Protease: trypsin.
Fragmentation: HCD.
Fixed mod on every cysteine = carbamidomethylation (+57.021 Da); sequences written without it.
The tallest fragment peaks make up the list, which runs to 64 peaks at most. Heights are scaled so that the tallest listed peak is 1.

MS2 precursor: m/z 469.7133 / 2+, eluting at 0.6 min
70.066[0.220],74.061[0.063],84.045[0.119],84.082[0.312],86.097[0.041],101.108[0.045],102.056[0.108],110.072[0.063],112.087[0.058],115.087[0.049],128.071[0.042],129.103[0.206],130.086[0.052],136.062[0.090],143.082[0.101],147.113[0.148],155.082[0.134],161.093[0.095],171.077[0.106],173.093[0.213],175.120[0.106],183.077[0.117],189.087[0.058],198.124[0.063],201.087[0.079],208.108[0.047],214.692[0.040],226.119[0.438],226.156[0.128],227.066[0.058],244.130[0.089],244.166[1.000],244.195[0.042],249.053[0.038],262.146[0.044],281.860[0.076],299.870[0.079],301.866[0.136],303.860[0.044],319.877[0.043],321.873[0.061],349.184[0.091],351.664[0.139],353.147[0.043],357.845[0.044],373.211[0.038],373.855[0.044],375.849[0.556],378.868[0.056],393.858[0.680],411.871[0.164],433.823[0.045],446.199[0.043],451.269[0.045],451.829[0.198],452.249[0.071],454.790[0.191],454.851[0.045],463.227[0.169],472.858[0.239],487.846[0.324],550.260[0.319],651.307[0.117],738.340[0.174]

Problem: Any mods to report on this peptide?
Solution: No reportable modification.

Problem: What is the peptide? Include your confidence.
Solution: EASTSNSSR (99%)

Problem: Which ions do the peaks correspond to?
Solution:
mz,ion
74.061,imm. T
84.045,imm. E-H2O
102.056,a1
112.087,imm. R-NH3
173.093,a2
175.120,y1
183.077,b2-H2O
201.087,b2
349.184,y3
446.199,y4-NH3
463.227,y4
550.260,y5
651.307,y6
738.340,y7

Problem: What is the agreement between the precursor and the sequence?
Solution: The calculated m/z equals 469.7123; accordingly, the error equals +2.1 ppm.